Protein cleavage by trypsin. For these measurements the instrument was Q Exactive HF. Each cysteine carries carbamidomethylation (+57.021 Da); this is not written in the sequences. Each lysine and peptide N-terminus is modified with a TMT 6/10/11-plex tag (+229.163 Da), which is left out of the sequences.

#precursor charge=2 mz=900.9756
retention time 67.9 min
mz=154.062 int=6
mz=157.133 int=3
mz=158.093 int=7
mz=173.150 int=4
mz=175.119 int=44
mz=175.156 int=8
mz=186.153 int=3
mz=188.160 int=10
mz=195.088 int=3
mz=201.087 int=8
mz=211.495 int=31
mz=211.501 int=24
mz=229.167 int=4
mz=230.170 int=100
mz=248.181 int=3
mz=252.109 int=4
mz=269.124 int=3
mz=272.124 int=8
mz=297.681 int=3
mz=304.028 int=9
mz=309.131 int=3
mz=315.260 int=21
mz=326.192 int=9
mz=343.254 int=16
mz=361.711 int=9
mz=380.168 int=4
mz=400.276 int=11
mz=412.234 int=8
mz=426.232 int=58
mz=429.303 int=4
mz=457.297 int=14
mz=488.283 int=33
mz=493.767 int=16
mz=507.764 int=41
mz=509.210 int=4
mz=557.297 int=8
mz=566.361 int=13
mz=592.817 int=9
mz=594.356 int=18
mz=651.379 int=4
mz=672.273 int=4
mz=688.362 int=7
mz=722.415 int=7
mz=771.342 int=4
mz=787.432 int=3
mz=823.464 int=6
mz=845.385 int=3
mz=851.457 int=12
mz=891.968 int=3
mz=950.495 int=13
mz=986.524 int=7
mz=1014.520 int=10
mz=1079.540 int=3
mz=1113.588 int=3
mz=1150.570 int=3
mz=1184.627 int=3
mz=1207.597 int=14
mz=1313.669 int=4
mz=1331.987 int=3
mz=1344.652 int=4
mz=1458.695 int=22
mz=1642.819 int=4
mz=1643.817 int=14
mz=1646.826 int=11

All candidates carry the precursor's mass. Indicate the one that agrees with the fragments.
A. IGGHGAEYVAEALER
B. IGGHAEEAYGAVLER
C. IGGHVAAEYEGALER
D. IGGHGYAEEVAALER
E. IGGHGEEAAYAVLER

Select A (IGGHGAEYVAEALER). Matching the b and y ions to the spectrum gives 25 for A, 8 for B, 10 for C, 15 for D and 10 for E.

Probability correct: 0.99
Assigned peaks:
175.119,y1
488.283,y4
688.362,y6
787.432,y7
950.495,y8
1079.540,y9
1150.570,y10
1207.597,y11
1344.652,y12
1458.695,y14
343.254,b1
400.276,b2
457.297,b3
594.356,b4
651.379,b5
722.415,b6
851.457,b7
426.232,b7²⁺
1014.520,b8
507.764,b8²⁺
1113.588,b9
557.297,b9²⁺
1184.627,b10
592.817,b10²⁺
1313.669,b11
158.093,y1-NH3
315.260,a1
429.303,a3
566.361,a4
823.464,a7
986.524,a8
891.968,precursor-H2O²⁺
195.088,int GH
201.087,int AE
252.109,int GGH
272.124,int AEA
309.131,int GGHG
230.170,whole tag